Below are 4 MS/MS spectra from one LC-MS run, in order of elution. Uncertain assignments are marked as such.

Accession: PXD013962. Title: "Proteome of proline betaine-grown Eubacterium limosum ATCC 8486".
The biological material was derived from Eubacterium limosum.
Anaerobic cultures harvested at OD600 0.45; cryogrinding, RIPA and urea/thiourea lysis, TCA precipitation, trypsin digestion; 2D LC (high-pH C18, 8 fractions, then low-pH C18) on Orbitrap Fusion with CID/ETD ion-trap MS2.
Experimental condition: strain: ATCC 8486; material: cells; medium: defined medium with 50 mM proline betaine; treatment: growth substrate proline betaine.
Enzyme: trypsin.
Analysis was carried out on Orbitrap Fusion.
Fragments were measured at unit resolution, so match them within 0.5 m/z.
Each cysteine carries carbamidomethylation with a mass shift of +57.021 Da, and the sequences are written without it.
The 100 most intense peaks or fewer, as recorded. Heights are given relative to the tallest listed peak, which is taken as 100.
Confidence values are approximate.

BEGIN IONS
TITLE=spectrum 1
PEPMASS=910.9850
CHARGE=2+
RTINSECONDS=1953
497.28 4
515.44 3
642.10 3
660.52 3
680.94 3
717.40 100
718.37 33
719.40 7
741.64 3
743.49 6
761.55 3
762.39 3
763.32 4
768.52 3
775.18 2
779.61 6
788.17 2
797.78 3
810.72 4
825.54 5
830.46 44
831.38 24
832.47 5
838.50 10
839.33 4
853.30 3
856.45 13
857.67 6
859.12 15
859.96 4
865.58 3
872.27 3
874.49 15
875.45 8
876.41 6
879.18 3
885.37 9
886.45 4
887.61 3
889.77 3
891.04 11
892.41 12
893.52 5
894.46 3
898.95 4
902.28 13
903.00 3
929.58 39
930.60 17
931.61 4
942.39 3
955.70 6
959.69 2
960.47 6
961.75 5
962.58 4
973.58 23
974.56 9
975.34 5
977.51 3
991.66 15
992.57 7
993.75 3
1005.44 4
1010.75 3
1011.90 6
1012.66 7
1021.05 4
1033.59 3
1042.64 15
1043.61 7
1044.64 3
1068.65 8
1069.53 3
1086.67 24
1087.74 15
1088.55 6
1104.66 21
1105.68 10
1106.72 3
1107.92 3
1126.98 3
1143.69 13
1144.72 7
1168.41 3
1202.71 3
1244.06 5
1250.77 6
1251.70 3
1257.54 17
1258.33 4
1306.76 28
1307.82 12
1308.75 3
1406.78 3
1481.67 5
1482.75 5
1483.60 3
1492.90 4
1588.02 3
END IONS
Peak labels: y7 (717.40), y8 +I (830.46), y9 +V (929.58), y10 +L (1042.64), y11 +T (1143.69), y12 +Y (1306.76), y14 +SV (1492.90), b6 (515.44), b9 +YTL (892.41), b10 +V (991.66), b11 +I (1104.66), b16 (1588.02), b6-18 (497.28), b9-18 (874.49), b10-18 (973.58), b11-18 (1086.67), prec-18^2+ (902.28), y7 isotope (718.37), y8 isotope (831.38), b9-18 isotope (875.45), b9 isotope (893.52), y9 isotope (930.60), b10-18 isotope (974.56), b10 isotope (992.57), y10 isotope (1043.61), b11-18 isotope (1087.74), b11 isotope (1105.68), y11 isotope (1144.72), y12 isotope (1307.82)
Leading candidate: SLGASVYTLVIPAGEESK (prob. 50%); else SLGASVYTIVIPAGEESK (prob. 50%)
Leucine and isoleucine cannot be told apart here.

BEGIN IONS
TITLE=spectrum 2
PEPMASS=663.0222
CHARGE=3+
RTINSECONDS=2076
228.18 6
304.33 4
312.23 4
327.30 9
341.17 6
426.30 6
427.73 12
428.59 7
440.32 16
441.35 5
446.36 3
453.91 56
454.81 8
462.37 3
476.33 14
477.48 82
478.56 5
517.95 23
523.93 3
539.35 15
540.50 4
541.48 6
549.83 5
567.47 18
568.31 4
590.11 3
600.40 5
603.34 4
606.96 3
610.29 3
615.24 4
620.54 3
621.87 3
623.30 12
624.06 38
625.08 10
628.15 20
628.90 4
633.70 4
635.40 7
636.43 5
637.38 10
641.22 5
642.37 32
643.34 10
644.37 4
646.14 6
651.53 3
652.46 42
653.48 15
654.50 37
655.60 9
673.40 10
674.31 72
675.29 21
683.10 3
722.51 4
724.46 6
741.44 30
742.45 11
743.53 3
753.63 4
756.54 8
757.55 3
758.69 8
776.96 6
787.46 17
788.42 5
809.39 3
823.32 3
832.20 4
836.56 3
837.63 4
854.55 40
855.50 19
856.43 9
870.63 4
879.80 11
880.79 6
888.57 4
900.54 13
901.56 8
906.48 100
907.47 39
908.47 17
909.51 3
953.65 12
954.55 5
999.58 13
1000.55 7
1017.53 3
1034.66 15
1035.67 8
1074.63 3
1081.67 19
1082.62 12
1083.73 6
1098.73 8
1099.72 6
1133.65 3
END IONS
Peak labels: y2 +ER (304.33), y4 +GD (476.33), y5 +F (623.30), y6 +V (722.51), y7 +S (809.39), y8 +P (906.48), y8^2+ (453.91), y9 +Q (1034.66), y9^2+ (517.95), y10 +V (1133.65), y10^2+ (567.47), y11^2+ +I (624.06), y12^2+ +V (673.40), y14^2+ +GL (758.69), y16^2+ +IE (879.80), b6 (642.37), b7 +V (741.44), b8 +I (854.55), b9 +V (953.65), b9^2+ (477.48), b10 +Q (1081.67), b14^2+ (756.54), b7-17 (724.46), b8-18 (836.56), b6 isotope (643.34), b7 isotope (742.45), b8 isotope (855.50), y8 isotope (907.47), b9 isotope (954.55), y9 isotope (1035.67), b10 isotope (1082.62)
Leading candidate: TQIEGLVIVQPSVFGDER (prob. 99%)

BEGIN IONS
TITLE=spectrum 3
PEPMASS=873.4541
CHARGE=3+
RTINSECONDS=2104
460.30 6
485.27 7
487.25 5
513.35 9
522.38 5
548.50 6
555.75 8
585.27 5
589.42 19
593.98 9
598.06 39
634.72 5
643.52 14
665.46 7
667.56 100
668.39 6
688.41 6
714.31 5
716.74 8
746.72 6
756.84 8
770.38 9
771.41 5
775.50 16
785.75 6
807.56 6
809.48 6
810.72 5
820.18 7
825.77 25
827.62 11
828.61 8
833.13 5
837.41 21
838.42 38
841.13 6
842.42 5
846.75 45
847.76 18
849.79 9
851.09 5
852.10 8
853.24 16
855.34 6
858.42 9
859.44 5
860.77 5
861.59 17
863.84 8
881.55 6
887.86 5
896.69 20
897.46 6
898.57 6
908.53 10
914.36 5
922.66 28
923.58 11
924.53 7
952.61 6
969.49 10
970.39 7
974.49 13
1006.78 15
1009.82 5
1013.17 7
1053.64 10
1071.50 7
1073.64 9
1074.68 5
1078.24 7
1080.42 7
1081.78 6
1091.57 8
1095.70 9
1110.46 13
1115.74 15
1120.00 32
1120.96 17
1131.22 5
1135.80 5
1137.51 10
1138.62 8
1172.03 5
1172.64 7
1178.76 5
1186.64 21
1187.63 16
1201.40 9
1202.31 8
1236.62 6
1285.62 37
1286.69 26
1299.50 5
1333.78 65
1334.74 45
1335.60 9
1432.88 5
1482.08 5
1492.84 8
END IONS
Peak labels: y4 (460.30), y5 +E (589.42), y6 +V (688.41), y7 +S (775.50), y8 +A (846.75), y9 +Q (974.49), y10 +Y (1137.51), y12 +PV (1333.78), y12^2+ (667.56), y13 +V (1432.88), y15^2+ +GC (825.77), y17^2+ +AA (896.69), y20^2+ +SNI (1053.64), y21^2+ +I (1110.46), b5 (513.35), b8 +SNI (827.62), b9 +A (898.57), b10 +A (969.49), b12 +GC (1186.64), b12^2+ (593.98), b13 +V (1285.62), b13^2+ (643.52), b18^2+ (922.66), b22^2+ (1115.74), b8-18 (809.48), b9-17 (881.55), b10-17 (952.61), b20-18^2+ (1006.78), y8 isotope (847.76), b10 isotope (970.39), y10 isotope (1138.62), b12 isotope (1187.63), b13 isotope (1286.69), y12 isotope (1334.74)
Leading candidate: QSLAISNIAAGCVPVYQASVEAIEK (prob. 99%)

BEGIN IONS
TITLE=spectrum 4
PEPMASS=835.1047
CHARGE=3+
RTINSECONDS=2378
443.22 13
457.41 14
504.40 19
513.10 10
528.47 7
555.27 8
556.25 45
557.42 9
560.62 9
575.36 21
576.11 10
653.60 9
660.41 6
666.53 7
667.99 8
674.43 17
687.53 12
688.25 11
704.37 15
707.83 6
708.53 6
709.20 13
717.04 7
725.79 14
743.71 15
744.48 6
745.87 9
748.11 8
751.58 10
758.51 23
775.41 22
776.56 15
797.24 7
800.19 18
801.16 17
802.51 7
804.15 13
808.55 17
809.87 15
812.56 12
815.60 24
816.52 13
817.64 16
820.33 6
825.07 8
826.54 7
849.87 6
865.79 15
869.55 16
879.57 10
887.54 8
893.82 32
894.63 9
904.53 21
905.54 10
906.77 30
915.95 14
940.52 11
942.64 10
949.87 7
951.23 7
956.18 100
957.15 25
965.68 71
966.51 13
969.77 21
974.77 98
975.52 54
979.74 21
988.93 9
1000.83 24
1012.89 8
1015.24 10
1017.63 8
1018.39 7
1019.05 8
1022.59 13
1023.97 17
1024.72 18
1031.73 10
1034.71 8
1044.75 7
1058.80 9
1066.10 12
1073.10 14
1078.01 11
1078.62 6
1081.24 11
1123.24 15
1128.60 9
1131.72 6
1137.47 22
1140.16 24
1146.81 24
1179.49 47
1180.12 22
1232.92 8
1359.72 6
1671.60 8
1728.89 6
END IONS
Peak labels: y4 (504.40), y5 +A (575.36), y6 +V (674.43), y7 +T (775.41), y8 +E (904.53), y9 +L (1017.63), y10 +N (1131.72), y17^2+ (974.77), y18^2+ +V (1023.97), b4 (457.41), b5 +V (556.25), b6 +P (653.60), b8 +AY (887.54), b15 (1728.89), b18^2+ +TVA (1000.83), b21^2+ +EDI (1179.49), y7-17 (758.51), b8-18 (869.55), b17-18^2+ (956.18), a5 (528.47), b5 isotope (557.42), y8 isotope (905.54)
Leading candidate: VLMIVPAYNEELNLETVAEDIK (prob. 99%)